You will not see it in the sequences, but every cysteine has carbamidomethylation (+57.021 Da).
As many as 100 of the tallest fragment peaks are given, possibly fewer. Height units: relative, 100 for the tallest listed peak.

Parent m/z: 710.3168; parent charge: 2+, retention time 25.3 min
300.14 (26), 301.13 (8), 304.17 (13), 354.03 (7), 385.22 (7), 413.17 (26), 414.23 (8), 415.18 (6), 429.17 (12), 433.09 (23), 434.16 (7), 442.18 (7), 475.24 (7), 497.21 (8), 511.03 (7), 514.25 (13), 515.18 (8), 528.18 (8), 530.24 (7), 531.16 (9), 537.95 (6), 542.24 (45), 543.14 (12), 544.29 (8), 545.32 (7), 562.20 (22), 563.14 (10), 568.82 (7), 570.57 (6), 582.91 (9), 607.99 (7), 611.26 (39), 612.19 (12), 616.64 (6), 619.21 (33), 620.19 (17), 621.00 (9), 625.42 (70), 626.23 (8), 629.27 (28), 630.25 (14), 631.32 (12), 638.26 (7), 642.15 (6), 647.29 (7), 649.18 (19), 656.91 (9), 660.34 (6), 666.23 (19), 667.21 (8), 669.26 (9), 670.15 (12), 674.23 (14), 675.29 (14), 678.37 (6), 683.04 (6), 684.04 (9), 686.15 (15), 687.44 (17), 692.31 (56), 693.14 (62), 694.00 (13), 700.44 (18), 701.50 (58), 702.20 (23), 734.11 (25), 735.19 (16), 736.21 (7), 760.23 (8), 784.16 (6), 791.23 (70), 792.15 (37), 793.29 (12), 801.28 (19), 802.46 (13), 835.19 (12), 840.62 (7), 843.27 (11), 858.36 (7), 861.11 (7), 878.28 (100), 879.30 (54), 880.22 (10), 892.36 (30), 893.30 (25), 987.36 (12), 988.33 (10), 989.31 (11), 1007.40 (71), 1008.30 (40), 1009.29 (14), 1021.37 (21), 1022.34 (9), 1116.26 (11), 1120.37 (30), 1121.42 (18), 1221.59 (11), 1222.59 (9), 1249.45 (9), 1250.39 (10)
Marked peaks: y2+ +ER 304.17; y3+ +E 433.09; y4+ +E 562.20; y5+ +G 619.21; y6+ +D 734.11; y7+ +G 791.23; y8+ +S 878.28; y9+ +E 1007.40; y10+ +I 1120.37; y11+ +E 1249.45; y11++ 625.42; b3+ +AVE 300.14; b4+ +I 413.17; b5+ +E 542.24; b6+ +S 629.27; b8+ +GD 801.28; b9+ +G 858.36; b10+ +E 987.36; y9-H2O+ 989.31; b6-H2O+ 611.26; a4+ 385.22; a5+ 514.25; prec-H2O++ 701.50; b4+ isotope 414.23; y3+ isotope 434.16; b5+ isotope 543.14; y4+ isotope 563.14; b6-H2O+ isotope 612.19; y5+ isotope 620.19; b6+ isotope 630.25; y7+ isotope 792.15; y8+ isotope 879.30; y9+ isotope 1008.30; y10+ isotope 1121.42
Hits: {"AVEIESGDGEEER": "firm"}
Elemental formula: C56H90N16O27
Matched intensity: 55%
Backbone bonds with an ion: 10 of 12
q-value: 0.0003
Precursor neutral mass: 1418.619 Da
Stretches of unproven order: A1-V2, E12-R13

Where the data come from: Digestion enzyme: trypsin. Fragmented using CID. The fragment scans are low resolution (about ±0.5 m/z).